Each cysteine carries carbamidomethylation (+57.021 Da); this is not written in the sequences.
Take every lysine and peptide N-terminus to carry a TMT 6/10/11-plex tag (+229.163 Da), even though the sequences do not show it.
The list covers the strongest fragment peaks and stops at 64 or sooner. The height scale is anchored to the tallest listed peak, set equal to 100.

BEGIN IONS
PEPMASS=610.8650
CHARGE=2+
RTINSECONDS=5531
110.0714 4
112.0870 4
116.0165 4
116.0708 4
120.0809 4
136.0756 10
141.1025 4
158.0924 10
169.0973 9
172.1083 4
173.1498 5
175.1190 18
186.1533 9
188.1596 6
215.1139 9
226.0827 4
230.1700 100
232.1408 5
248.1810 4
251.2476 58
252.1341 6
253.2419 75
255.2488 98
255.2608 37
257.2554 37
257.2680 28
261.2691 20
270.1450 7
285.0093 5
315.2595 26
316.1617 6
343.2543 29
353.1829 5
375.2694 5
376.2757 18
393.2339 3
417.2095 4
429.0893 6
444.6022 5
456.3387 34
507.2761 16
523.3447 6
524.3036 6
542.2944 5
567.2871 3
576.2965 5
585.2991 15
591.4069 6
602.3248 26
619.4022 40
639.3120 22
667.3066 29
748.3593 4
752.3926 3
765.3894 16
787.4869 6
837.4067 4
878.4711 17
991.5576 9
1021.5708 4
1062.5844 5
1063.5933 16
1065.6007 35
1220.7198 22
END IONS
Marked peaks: 230.1700 whole tag, 619.4022 b_3, 456.3387 b_2, 343.2543 b_1, 315.2595 a_1, 602.3248 y_6, 1220.7198 p, 175.1190 y_1, 878.4711 y_8, 765.3894 y_7, 585.2991 y_6-17, 158.0924 y_1-17, 136.0756 imm Y, 215.1139 y_2-17, 270.1450 int. PAT, 591.4069 a_3, 316.1617 y_3-17, 252.1341 int. PAT-18, 787.4869 b_5, 232.1408 y_2, 112.0870 imm R-17, 748.3593 y_7-17, 417.2095 y_4-17
Rank 1: ILYPATTGR
Confidence: 0.95
Mods: only the fixed ones
Elemental formula: C53[13C]4H94N13[15N]O15
Share of listed intensity explained: 40%
Backbone bonds with an ion: 6 of 8

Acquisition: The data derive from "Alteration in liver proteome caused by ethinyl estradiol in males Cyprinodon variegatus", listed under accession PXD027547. The sample was sourced from Cyprinodon variegatus. Conditions of this sample: run type: fraction series; material: liver; sex: male; TMT mix: 5 ethinyl estradiol 100 ng/L pools and 5 solvent control (DMSO) pools; time: 7 days exposure. Enzyme used for proteolysis: trypsin. Measurements were performed with LTQ Orbitrap Elite as the instrument.